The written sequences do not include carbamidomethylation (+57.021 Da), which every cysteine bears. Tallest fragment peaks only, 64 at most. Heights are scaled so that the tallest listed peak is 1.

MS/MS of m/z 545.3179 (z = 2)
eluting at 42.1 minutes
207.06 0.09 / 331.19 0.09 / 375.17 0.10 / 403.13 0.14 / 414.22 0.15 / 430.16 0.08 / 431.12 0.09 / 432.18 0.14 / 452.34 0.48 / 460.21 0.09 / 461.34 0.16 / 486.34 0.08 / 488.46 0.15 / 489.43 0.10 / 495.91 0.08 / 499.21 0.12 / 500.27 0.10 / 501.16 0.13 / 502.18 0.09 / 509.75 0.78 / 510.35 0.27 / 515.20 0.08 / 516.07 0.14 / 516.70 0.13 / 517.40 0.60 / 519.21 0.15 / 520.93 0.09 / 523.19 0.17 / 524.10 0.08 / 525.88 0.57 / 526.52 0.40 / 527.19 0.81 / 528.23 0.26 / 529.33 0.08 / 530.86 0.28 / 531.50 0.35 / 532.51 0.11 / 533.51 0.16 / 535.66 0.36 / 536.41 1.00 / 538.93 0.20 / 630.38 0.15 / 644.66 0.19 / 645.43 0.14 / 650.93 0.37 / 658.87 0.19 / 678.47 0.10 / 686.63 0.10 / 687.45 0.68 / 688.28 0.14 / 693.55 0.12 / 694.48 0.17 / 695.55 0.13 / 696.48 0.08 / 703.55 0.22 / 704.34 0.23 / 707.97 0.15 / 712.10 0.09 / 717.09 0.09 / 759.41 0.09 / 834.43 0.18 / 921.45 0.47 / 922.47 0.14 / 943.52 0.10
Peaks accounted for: 331.19 (y3), 375.17 (a4), 403.13 (b4), 430.16 (y4), 460.21 (b5), 461.34 (y9^2), 509.75 (y10^2), 536.41 (prec-H2O^2), 630.38 (y6), 687.45 (y7), 688.28 (y7+i), 759.41 (b8), 834.43 (y8), 921.45 (y9), 922.47 (y9+i), 943.52 (b10)
Sequence: APSFGSLVALK (prob. 0.99)
PTMs: none | Chemical formula: C51H84N12O14 | Calculated monoisotopic mass: 1088.6230 Da | Bond coverage: 8 of 10 | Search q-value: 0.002 | Order taken from the database: S6-L7, A9-L10

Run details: Experimental condition: run type: standard; material: synthetic tryptic peptide pool. Which instrument and fragmentation? Orbitrap Fusion ETD and CID. Fragment m/z values are accurate only to about 0.5. No biological sample was used; the peptides were synthesised.